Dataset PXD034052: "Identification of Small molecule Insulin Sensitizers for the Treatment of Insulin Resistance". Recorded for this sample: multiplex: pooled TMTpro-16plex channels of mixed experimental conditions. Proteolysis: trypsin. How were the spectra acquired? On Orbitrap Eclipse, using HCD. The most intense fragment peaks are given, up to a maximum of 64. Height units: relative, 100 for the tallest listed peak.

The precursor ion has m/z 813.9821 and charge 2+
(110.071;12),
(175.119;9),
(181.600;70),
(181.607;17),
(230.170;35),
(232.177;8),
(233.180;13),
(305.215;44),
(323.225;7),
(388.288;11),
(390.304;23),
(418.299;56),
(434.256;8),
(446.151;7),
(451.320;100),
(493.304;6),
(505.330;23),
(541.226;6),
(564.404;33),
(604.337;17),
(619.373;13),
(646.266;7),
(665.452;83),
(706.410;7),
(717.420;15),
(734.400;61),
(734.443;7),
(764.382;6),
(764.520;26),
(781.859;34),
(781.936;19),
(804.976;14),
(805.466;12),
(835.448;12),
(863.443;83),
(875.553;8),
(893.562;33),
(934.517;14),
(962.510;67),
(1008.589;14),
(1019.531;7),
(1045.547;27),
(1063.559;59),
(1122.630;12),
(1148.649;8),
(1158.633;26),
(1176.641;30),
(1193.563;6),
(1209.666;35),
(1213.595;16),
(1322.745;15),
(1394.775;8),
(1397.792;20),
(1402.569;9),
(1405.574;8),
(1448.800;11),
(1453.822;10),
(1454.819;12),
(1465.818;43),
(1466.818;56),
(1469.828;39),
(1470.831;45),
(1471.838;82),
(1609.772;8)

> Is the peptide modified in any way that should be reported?
Yes, modified as follows: a TMTpro tag on the N-terminus and a TMTpro tag on K9.

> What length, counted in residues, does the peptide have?
It has 9 residues.

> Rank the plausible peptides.
[TMTpro]-LSNDEVTIK[TMTpro], probability 99%

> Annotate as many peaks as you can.
y(1) at 451.320 | y(3) at 665.452 | b(5) at 863.443 | b(6) at 962.510 | b(4) at 734.400 | b(7) at 1063.559 | b(1) at 418.299 | intact tag at 305.215 | y(8) at 1209.666 | y(2) at 564.404 | y(5) at 893.562 | b(8) at 1176.641 | b(7)-H2O at 1045.547 | y(4) at 764.520 | b(8)-H2O at 1158.633 | a(1) at 390.304 | b(2) at 505.330 | y(6) at 1008.589 | precursor-H2O++ at 804.976 | a(6) at 934.517 | b(3) at 619.373 | a(5) at 835.448 | y(7) at 1122.630 | precursor-NH3++ at 805.466 | y(5)-H2O at 875.553 | a(8) at 1148.649 | internal-SNDE at 446.151